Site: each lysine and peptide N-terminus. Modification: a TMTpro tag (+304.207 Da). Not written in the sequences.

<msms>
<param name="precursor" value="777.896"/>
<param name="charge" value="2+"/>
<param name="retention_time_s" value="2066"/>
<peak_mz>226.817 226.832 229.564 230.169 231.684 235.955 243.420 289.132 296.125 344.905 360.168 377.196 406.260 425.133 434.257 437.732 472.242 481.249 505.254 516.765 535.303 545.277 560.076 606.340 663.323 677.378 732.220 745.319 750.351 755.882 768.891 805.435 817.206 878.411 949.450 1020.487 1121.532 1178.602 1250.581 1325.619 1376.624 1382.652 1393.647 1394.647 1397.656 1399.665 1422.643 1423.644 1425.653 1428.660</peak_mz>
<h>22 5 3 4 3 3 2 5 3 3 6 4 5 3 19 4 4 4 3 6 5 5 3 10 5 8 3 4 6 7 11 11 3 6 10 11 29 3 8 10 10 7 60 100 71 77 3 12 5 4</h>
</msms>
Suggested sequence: ETAAQSSAGAAMR
Posterior probability: 99%
Chemical formula: C56[13C]7H108N18[15N]2O23S
Share of listed intensity explained: 26%
Backbone bonds with an ion: 8 of 12
Measured neutral mass: 1553.777 Da
Order not shown by the fragments: S7-A8, G9-A10, A11-R13
Marked peaks: 377.196 -> y3+; 505.254 -> y5+; 663.323 -> y7+; 750.351 -> y8+; 878.411 -> y9+; 949.450 -> y10+; 1020.487 -> y11+; 1121.532 -> y12+; 434.257 -> b1+; 535.303 -> b2+; 606.340 -> b3+; 677.378 -> b4+; 805.435 -> b5+; 1178.602 -> b10+; 289.132 -> y2-NH3+; 360.168 -> y3-NH3+; 406.260 -> a1+; 768.891 -> p-H2O++

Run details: Origin (species): Bdellovibrio bacteriovorus HD100. The sample: strain: HD100 and K-12 MG1655; material: cell pellet; genotype: wild type; medium: Ca/HEPES buffer. The protease here was trypsin. Instrument: Orbitrap Fusion Lumos.